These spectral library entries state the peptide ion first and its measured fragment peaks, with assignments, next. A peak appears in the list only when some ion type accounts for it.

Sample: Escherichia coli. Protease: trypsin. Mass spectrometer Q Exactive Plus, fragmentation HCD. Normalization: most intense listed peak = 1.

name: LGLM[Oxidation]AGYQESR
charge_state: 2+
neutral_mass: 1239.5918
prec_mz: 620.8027
peak_mz: [86.097,101.072,136.076,143.118,171.113,175.119,191.085,219.080,261.127,262.150,284.197,318.147,389.185,391.194,431.232,447.207,479.209,503.747,519.250,535.752,588.805,682.313,739.336,810.373,957.412,1063.509]
ab: [1.00,0.04,0.04,0.14,0.16,0.12,0.10,0.10,0.15,0.25,0.31,0.15,0.10,0.15,0.14,0.03,0.20,0.06,0.22,0.03,0.21,0.22,0.87,0.91,0.30,0.04]
assignment: ["imm(L/I)","imm(Q)","imm(Y)","a2","b2","y1","int. M[Oxidation]A-CO","int. M[Oxidation]A","int. LM[Oxidation]","y2","b3","int. GLM[Oxidation]","int. GLM[Oxidation]A","y3","b4","y8-CH4SO 2+","y8 2+","y9-CH4SO 2+","y4","y9 2+","prec-CH4SO 2+","y5","y6","y7","y8","y10-CH4SO"]
Est. probability: 0.99

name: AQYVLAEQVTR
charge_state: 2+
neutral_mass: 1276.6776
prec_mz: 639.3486
peak_mz: [101.071,136.076,175.119,183.076,200.103,235.144,263.140,276.166,292.132,363.166,462.233,503.294,575.319,595.311,632.334,703.373,816.455,915.527,1078.589]
ab: [0.11,0.25,0.18,0.34,1.00,0.14,0.12,0.03,0.03,0.47,0.05,0.11,0.04,0.03,0.25,0.56,0.81,0.41,0.57]
assignment: ["imm(Q)","imm(Y)","y1","b2-NH3","b2","int. YV-CO","int. YV","y2","int. QY","b3","b4","y4","b5","y10-NH3 2+","y5","y6","y7","y8","y9"]
Est. probability: 0.99

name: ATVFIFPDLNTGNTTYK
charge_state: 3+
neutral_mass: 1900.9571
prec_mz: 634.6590
peak_mz: [136.076,145.097,147.112,155.081,173.092,254.150,272.161,310.177,326.171,360.155,360.229,391.235,401.219,411.225,419.229,440.214,441.206,473.239,504.320,514.302,532.315,603.292,603.792,612.299,661.372,676.831,677.324,683.337,685.833,784.380,880.418,881.409,898.423,993.503,994.483,1011.516,1126.541,1205.570,1206.568,1223.587]
ab: [0.20,0.14,0.11,0.17,0.21,1.00,0.12,0.18,0.20,0.20,0.14,0.12,0.13,0.12,0.30,0.11,0.05,0.12,0.05,0.17,0.14,0.29,0.34,0.30,0.13,0.16,0.21,0.64,0.21,0.51,0.24,0.24,0.50,0.06,0.05,0.17,0.13,0.23,0.25,0.26]
assignment: ["imm(Y)","a2","y1","b2-H2O","b2","b3-H2O","b3","y2","int. PDL","int. FPD","int. VFI","a4","b4-H2O","y3","b4","int. PDLN","y8-NH3 2+","int. IFPD","a5","b5-H2O","b5","y11-H2O 2+","y11-NH3 2+","y11 2+","b6-H2O","y12-H2O 2+","y12-NH3 2+","y6","y12 2+","y7","y8-H2O","y8-NH3","y8","y9-H2O","y9-NH3","y9","y10","y11-H2O","y11-NH3","y11"]
Est. probability: 0.99

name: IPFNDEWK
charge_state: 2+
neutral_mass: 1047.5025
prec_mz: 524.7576
peak_mz: [84.045,84.081,86.097,87.055,102.055,120.081,129.102,130.086,147.113,159.091,183.149,211.144,217.133,245.129,316.166,333.193,462.237,468.208,474.196,691.304,838.369,935.424]
ab: [0.06,0.08,1.00,0.01,0.08,0.11,0.16,0.06,0.15,0.02,0.13,0.06,0.05,0.04,0.01,0.09,0.01,0.35,0.02,0.05,0.10,0.07]
assignment: ["imm(E-H2O)","imm(K-NH3)","imm(L/I)","imm(N)","imm(E)","imm(F)","y1-H2O","y1-NH3","y1","imm(W)","a2","b2","int. PF-CO","int. PF","y2-NH3","y2","y3","y7 2+","int. PFND","y5","y6","y7"]
Est. probability: 0.99